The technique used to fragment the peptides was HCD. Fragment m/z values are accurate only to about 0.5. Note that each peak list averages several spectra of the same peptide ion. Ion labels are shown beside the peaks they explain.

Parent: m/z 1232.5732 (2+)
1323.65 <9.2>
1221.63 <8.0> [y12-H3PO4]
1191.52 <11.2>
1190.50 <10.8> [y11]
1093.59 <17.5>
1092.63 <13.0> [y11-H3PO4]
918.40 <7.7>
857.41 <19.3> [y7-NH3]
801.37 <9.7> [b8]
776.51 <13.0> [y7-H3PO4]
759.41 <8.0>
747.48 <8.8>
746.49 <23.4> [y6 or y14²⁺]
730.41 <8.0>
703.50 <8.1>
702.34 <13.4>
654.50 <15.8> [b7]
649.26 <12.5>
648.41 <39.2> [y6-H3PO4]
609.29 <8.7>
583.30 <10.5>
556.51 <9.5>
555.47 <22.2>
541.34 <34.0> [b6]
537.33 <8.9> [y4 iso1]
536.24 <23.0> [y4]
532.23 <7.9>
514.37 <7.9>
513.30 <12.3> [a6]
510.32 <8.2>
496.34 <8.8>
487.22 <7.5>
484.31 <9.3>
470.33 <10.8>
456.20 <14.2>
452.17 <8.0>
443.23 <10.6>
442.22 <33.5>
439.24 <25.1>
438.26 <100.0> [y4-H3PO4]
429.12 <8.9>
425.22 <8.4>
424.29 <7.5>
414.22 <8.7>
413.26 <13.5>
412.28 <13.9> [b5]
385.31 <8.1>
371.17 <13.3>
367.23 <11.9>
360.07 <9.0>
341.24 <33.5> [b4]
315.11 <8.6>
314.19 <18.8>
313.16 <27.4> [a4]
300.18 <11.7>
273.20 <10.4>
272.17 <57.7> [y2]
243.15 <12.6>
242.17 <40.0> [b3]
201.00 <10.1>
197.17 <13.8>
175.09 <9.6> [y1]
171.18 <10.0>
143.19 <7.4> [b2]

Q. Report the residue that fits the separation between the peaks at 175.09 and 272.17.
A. The residue matching the gap of 97.08 is proline (P), residue mass 97.05.

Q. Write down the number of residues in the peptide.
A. Length: 24 residues.

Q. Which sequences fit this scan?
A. AAVVAELFGDATEGGSDQPLPS(ph)PR, 99%

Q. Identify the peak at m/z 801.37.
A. m/z 801.37 corresponds to b8, i.e. the first 8 residues (AAVVAELF), charge 1+.

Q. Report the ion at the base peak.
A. The ion y4-H3PO4 gives the peak at m/z 438.26; it corresponds to the last 4 residues (PSPR), charge 1+ after loss of phosphoric acid.